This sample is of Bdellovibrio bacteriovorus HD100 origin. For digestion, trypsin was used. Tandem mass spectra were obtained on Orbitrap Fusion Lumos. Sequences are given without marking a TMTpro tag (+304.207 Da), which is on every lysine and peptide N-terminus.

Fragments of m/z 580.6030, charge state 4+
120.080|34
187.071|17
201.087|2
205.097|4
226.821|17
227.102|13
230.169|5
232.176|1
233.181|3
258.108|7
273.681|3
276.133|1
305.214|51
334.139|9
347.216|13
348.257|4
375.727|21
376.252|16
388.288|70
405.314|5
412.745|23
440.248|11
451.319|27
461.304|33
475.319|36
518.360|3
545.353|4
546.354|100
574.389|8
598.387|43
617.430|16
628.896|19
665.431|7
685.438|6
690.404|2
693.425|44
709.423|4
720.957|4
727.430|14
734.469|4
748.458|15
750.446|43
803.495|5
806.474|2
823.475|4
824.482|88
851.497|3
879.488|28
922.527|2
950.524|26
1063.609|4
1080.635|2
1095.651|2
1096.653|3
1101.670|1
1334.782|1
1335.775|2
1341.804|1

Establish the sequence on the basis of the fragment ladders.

The precursor is at m/z 580.6030, its charge is 4+, and its neutral mass is 2318.383 Da.

We read the y series from the C-terminus, starting from water plus a proton (19.018):
y1 451.319: +432.301 = K(+304.21)
y2 598.387: +147.068 = F
y3 727.430: +129.043 = E
y4 824.482: +97.052 = P
Intact peptide (MH+) less the final y ion: 1494.91 = a gap (residues unknown)

b ions read from the N-terminal end; the starting point is a proton (1.007):
b1 376.252: +375.245 = A with the terminal +304.21
b2 475.319: +99.067 = V
b3 546.354: +71.035 = A
b4 693.425: +147.071 = F
b5 750.446: +57.021 = G
b6 879.488: +129.042 = E
b7 950.524: +71.036 = A
b8 1063.609: +113.085 = L/I

Across the two ladders, b 1063.609 to the complement of y 824.482: 432.31 = K(+304.21)

The assignment is AVAFGEALKPEFK, and calculation gives its mass as 2318.382 Da. The masses do not tell L from I, so that choice is not read from the ladders.

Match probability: 0.99
Peak identities: immonium F (120.08), int. GE (187.07), int. EA (201.09), int. FG (205.10), int. PE (227.10), int. GEA (258.11), int. AFG (276.13), intact tag (305.21), int. FGE (334.14), a1 (348.26), b1 (376.25), y4++ (412.75), y1 (451.32), b2 (475.32), a3 (518.36), b3 (546.35), y2 (598.39), int. ALK (617.43), y5++ (628.90), a4 (665.43), y6++ (685.44), b4 (693.43), y3-H2O (709.42), y7++ (720.96), y3 (727.43), b9++ (748.46), b5 (750.45), y4-H2O (806.47), y4 (824.48), a6 (851.50), b6 (879.49), a7 (922.53), b7 (950.52), b8 (1063.61)